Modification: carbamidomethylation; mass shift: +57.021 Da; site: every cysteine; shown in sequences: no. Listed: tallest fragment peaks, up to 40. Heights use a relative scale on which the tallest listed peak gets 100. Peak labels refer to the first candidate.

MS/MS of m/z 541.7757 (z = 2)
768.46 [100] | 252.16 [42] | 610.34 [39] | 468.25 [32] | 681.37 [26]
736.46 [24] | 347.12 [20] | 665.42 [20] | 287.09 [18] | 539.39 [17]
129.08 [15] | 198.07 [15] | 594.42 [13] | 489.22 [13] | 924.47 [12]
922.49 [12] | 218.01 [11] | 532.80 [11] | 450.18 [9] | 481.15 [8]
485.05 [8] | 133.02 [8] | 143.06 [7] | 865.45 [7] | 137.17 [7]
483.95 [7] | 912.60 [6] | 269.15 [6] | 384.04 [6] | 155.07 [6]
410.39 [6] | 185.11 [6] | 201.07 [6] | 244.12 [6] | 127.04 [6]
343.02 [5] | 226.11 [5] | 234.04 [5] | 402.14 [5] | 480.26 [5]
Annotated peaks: y1 at 185.11, b3-H2O at 198.07, a4 at 287.09, b5 at 402.14, y4-H2O at 450.18, y4 at 468.25, precursor-H2O 2+ at 532.80, y5 at 539.39, y6 at 610.34, y7 at 681.37, y8 at 768.46, y10 at 924.47
What it could be: {"ASGVSAAAPGER[Label:13C(6)15N(4)]": "almost certain, 99%"}
Theoretical neutral mass: 1081.5392 Da; Error: -2.1 ppm; Intensity explained: 50%; Cleavages seen: 7 of 11; Protein's organism: Homo sapiens; Precursor neutral mass: 1081.537 Da

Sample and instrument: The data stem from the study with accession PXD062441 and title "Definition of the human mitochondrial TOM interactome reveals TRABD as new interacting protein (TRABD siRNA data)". The sample analysed here came from Homo sapiens. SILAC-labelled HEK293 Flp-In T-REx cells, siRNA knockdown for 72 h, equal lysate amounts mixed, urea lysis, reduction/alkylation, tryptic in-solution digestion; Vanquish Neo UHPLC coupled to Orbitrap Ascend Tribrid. Experimental condition: strain: HEK293 Flp-In T-REx; material: whole cell lysate; medium: SILAC DMEM high glucose with 10% dialyzed FBS; time: 72 h after siRNA transfection; silac mix: TRABD siRNA versus non-targeting siRNA. The digestion used trypsin. MS2 spectra: HCD, acquired on Orbitrap Ascend. Fragments were measured at unit resolution, so match them within 0.5 m/z.